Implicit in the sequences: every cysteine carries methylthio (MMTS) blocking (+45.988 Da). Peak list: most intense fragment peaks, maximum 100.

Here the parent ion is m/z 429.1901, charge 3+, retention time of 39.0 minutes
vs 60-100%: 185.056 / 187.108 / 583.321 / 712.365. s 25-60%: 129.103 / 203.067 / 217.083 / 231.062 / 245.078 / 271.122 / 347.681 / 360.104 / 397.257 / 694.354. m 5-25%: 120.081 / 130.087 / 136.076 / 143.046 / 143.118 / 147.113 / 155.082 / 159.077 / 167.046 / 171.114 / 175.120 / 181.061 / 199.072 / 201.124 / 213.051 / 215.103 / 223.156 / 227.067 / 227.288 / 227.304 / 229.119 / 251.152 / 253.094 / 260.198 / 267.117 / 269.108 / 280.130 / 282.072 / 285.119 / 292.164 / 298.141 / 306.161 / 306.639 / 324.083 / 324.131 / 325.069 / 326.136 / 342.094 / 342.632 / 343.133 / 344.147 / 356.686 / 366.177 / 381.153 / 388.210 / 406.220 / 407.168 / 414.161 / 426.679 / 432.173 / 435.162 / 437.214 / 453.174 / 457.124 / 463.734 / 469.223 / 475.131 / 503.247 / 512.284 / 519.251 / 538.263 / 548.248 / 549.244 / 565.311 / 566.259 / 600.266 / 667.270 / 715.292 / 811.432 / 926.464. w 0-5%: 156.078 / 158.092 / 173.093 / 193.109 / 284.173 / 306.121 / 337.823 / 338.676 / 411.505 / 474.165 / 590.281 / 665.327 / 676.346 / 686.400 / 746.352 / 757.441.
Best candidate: DDEDVEADHLK - 99%
PTMs: none; Elemental formula: C52H80N14O24; Theoretical neutral mass: 1284.5470 Da; Error: +1.2 ppm; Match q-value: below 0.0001; Precursor neutral mass: 1284.548 Da; Order taken from the database: none
Fragment ions: 129.103 [y(1)-18], 130.087 [y(1)-17], 147.113 [y(1)], 203.067 [a(2)], 213.051 [b(2)-18], 231.062 [b(2)], 260.198 [y(2)], 292.164 [y(5)^2], 324.131 [ADH internal], 326.136 [EDV-18 internal], 342.094 [b(3)-18], 344.147 [EDV internal], 347.681 [y(6)-18^2], 356.686 [y(6)^2], 360.104 [b(3)], 366.177 [DHL internal], 397.257 [y(3)], 406.220 [y(7)^2], 437.214 [ADHL internal], 453.174 [EADH internal], 457.124 [b(4)-18], 463.734 [y(8)^2], 475.131 [b(4)], 512.284 [y(4)], 519.251 [y(9)-18^2], 565.311 [y(5)-18], 583.321 [y(5)], 694.354 [y(6)-18], 712.365 [y(6)], 811.432 [y(7)], 926.464 [y(8)]

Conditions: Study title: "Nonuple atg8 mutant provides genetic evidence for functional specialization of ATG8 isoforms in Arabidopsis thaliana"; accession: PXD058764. The origin of the sample is Arabidopsis thaliana. Sample details: strain: Col-0; material: seedlings, 7-day-old; extract: streptavidin pull-down of biotinylated proteins, on-bead trypsin digest. The peptides result from digestion with trypsin. Run on Orbitrap Exploris 480, fragmented with HCD.